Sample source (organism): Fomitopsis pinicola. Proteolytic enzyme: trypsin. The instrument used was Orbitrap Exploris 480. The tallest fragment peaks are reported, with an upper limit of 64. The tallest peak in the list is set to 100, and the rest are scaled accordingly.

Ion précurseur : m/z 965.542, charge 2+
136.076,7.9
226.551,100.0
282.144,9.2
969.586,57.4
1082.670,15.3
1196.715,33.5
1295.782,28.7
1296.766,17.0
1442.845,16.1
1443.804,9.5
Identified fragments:
m/z 969.586: y9
m/z 1082.670: y10 +I
m/z 1196.715: y11 +N
m/z 1295.782: y12 +V
m/z 1442.845: y13 +F
Candidates, best first:
1. TSPTTFVNIGLQNGVLLR 90%
Chemical formula: C86H144N24O26
Calculated monoisotopic mass: 1929.0684 Da
Intensity explained: 51%
Measured neutral mass: 1929.069 Da